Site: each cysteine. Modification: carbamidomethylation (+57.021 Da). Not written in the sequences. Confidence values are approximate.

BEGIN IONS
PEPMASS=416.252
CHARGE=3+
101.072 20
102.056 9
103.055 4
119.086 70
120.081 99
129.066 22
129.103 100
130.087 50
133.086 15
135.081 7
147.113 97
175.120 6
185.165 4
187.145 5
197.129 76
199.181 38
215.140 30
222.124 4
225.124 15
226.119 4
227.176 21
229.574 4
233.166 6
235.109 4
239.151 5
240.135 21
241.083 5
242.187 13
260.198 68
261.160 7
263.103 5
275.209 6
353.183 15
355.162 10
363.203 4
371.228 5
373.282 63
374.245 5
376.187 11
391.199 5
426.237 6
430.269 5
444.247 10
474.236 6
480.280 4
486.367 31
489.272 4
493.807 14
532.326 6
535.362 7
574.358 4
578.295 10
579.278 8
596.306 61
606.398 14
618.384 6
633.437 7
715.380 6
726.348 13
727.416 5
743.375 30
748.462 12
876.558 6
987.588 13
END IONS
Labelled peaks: y1 +K 147.113 | y2 +L 260.198 | y3 +L 373.282 | y3++ 187.145 | y4 +L 486.367 | y5 +F 633.437 | y6 +D 748.462 | y7 +K 876.558 | y1-H2O 129.103 | y1-NH3 130.087 | y2-H2O 242.187 | y7-NH3++ 430.269 | y8-NH3 987.588 | y8-H2O++ 493.807 | b2-H2O 225.124 | b3-H2O 353.183 | b5-H2O 596.306 | b6-H2O 743.375 | a1 102.056 | a2 215.140 | internal LL-CO 199.181 | internal LL 227.176 | internal FL-CO 233.166 | internal DF-CO 235.109 | internal FL 261.160 | internal DF 263.103 | internal FLL 374.245 | internal DFL 376.187 | internal KDF 391.199 | internal DFLL 489.272 | Q immonium 101.072 | F immonium 120.081
Proposed peptide: EIQKDFLLLK 0.99
Modifications: none
Chemical formula: C59H99N13O16
Intensity explained: 70%
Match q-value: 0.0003
Source protein: DEAH (Asp-Glu-Ala-His) box polypeptide 37 (Dhx37, Q6NZL1)
Protein's organism: Mus musculus
Neutral mass: 1245.734 Da

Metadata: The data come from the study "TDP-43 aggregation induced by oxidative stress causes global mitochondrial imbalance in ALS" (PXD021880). The sample comes from Mus musculus. Digestion of the proteins employed trypsin. Instrument = Q Exactive HF. These are deconvoluted peaks, so an ion of higher charge, the precursor included, can appear at its 1+ m/z.